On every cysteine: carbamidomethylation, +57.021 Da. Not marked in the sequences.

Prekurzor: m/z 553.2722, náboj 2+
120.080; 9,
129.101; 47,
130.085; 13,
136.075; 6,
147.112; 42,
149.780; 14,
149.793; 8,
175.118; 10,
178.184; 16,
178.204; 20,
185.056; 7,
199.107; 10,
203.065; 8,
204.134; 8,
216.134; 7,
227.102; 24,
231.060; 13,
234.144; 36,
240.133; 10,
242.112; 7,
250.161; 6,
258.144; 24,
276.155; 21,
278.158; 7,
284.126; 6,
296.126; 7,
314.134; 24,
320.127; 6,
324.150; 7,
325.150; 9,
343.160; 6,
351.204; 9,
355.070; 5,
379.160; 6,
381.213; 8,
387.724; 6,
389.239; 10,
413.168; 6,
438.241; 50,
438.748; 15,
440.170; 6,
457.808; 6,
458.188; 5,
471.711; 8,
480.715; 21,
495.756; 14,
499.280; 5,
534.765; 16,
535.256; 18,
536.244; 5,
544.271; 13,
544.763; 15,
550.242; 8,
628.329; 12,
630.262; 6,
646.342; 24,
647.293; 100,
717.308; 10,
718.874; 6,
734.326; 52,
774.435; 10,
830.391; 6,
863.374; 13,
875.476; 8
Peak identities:
y1	147.112
y2	276.155
y3	389.239
y5	646.342
y6	774.435
y6(2+)	387.724
y7	875.476
y7(2+)	438.241
y8(2+)	495.756
b2	231.060
b6	717.308
b7	830.391
y1-18	129.101
y1-17	130.085
y2-18	258.144
y4-18	499.280
y5-18	628.329
b8-17(2+)	471.711
a2	203.065
precursor-18(2+)	544.271
precursor-17(2+)	544.763
Call: DDTKEQIEK - 0.99
Elemental formula: C45H76N12O20; Matched intensity: 38%; Source protein: Spectrin alpha chain, erythrocytic 1 (SPTA1, P02549); Location: 1193-1201; Cleavage: one end was not made by the enzyme

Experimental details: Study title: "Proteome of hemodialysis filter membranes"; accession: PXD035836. The origin of the sample is Homo sapiens. Sample details: material: hemodialysis membrane eluate; clinical group: end stage renal disease; treatment: hemodialysis; extract: chaotropic buffer elution; method: Orbitrap Fusion Lumos. The peptides result from digestion with trypsin. Fragmentation technique: HCD.